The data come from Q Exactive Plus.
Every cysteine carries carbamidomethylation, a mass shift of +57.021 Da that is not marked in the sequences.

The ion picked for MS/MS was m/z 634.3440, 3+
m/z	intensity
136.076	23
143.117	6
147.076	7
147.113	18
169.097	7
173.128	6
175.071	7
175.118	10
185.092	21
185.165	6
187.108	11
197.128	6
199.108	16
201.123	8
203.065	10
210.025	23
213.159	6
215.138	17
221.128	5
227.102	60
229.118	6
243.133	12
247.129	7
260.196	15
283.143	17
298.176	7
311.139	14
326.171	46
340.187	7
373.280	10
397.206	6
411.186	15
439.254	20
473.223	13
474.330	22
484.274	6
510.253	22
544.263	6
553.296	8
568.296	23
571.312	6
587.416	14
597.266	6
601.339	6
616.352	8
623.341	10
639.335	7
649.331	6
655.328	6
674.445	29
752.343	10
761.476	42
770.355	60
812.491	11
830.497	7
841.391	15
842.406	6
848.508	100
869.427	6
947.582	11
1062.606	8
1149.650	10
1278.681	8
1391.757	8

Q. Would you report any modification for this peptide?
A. Yes, as follows: acetylation on the N-terminus.

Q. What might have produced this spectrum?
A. {"(ac)-AAPEVLESDVSSSITLLK": 0.99}

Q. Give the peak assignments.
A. y1 147.113 | b2 185.092 | y2 260.196 | internal PEV 326.171 | y3 373.280 | internal APEV 397.206 | b4 411.186 | internal PEVL 439.254 | y4 474.330 | b5 510.253 | internal PEVLE 568.296 | y5 587.416 | b6 623.341 | internal PEVLES 655.328 | y6 674.445 | y7 761.476 | y8-H2O 830.497 | y8 848.508 | y9 947.582 | y10 1062.606 | y11 1149.650 | y12 1278.681 | y13 1391.757

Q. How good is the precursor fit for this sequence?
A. From the calculated m/z, 634.3420, an error of +3.2 ppm follows.

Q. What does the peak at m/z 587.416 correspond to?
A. You are looking at y5 at m/z 587.416, which corresponds to the last 5 residues (ITLLK), charge 1+.

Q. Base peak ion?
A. m/z 848.508 corresponds to y8, i.e. the last 8 residues (SSSITLLK), charge 1+.

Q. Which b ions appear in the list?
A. b2, b4, b5 and b6.